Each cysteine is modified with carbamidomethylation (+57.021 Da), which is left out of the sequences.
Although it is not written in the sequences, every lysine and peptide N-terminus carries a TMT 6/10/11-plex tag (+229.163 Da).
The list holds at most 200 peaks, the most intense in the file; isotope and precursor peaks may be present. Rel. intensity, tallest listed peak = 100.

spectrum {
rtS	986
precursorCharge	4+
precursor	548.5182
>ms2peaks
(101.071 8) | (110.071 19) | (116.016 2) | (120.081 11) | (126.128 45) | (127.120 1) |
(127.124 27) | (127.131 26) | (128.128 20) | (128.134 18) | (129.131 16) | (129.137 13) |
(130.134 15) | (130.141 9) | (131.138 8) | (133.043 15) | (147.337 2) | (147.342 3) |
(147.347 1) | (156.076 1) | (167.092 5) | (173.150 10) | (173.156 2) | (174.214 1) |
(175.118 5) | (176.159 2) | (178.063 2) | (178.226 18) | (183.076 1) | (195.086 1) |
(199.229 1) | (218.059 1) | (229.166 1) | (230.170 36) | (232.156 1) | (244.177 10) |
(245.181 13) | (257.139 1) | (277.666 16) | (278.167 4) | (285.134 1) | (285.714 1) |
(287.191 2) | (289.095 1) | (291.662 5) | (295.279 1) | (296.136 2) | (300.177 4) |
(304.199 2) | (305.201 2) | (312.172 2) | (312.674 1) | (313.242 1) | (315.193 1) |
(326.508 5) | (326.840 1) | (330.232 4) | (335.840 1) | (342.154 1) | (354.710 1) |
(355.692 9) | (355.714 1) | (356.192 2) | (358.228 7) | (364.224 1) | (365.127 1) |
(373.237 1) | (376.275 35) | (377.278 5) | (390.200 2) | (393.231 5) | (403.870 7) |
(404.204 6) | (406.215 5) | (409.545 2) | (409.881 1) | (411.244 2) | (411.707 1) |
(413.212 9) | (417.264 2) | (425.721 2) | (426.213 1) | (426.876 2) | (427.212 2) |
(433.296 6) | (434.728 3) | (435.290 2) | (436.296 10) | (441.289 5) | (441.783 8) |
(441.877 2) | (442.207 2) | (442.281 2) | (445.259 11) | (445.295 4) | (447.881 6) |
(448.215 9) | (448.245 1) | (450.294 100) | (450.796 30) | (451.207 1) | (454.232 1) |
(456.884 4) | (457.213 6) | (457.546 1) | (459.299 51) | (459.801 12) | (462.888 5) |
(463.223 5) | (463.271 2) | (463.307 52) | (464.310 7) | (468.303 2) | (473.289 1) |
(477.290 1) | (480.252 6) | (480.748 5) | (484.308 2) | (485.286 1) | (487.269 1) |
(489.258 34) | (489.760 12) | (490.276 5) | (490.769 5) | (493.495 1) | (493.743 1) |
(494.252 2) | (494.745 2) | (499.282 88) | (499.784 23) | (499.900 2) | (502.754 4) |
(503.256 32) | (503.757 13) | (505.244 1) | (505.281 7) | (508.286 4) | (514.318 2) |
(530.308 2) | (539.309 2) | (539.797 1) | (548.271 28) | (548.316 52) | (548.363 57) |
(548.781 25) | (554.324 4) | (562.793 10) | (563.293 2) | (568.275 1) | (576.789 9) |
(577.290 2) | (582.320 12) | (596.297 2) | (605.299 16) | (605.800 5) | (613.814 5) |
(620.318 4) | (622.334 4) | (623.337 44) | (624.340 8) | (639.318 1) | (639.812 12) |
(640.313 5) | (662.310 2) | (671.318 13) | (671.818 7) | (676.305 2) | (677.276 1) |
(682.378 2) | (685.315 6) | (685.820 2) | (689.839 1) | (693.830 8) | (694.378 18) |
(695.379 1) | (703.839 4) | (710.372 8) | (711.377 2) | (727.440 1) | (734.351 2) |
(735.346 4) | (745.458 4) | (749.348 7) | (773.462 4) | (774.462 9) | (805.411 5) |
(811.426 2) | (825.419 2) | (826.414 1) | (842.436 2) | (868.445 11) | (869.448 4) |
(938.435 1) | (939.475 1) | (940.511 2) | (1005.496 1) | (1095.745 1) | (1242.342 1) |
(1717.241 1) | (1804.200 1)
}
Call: QSHQTGHFGCQACSK (confidence 0.99)
Mods: only the fixed ones
Chemical formula: C85[13C]8H145N27[15N]2O28S2
Calculated mass: 2190.0464 Da
Mass error: -1.2 ppm
Intensity explained: 43%
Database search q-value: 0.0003
Source protein: Zinc finger protein 646 (Zfp646, A0ABK0M1T0)
Location: 1283-1297
Order not shown by the fragments: none
Peak assignments: 376.275 = y1, 463.307 = y2, 232.156 = y2 2+, 623.337 = y3, 312.172 = y3 2+, 694.378 = y4, 662.310 = y9 2+, 441.877 = y9 3+, 358.228 = b1, 445.259 = b2, 582.320 = b3, 291.662 = b3 2+, 710.372 = b4, 355.692 = b4 2+, 811.426 = b5, 406.215 = b5 2+, 868.445 = b6, 434.728 = b6 2+, 1005.496 = b7, 503.256 = b7 2+, 335.840 = b7 3+, 576.789 = b8 2+, 605.299 = b9 2+, 403.870 = b9 3+, 685.315 = b10 2+, 457.213 = b10 3+, 749.348 = b11 2+, 499.900 = b11 3+, 445.295 = y2-H2O, 805.411 = y5-NH3, 425.721 = b6-H2O 2+, 426.213 = b6-NH3 2+, 494.252 = b7-H2O 2+, 494.745 = b7-NH3 2+, 568.275 = b8-NH3 2+, 596.297 = b9-H2O 2+, 676.305 = b10-H2O 2+, 330.232 = a1, 417.264 = a2, 554.324 = a3, 682.378 = a4, 296.136 = internal TGH, 342.154 = internal GHF, 365.127 = internal FGC, 101.071 = Q immonium, 110.071 = H immonium, 120.081 = F immonium, 133.043 = C(cam) immonium, 230.170 = tag ion, 126.128 = tag reporter, 127.120 = tag reporter, 127.124 = tag reporter, 127.131 = tag reporter, 128.128 = tag reporter, 128.134 = tag reporter, 129.131 = tag reporter, 129.137 = tag reporter, 130.134 = tag reporter, 130.141 = tag reporter, 131.138 = tag reporter, 312.674 = y3 2+ M+1, 356.192 = b4 2+ M+1, 377.278 = y1 M+1, 404.204 = b9 3+ M+1, 457.546 = b10 3+ M+1, 464.310 = y2 M+1, 503.757 = b7 2+ M+1, 577.290 = b8 2+ M+1, 605.800 = b9 2+ M+1, 624.340 = y3 M+1, 685.820 = b10 2+ M+1, 695.379 = y4 M+1, 711.377 = b4 M+1, 869.448 = b6 M+1

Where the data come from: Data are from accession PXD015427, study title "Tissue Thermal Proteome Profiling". Sample organism: Rattus norvegicus. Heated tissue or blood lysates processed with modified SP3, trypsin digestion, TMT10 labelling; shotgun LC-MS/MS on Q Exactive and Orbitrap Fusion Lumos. The proteins were cleaved with trypsin. For these spectra the fragmentation method was HCD.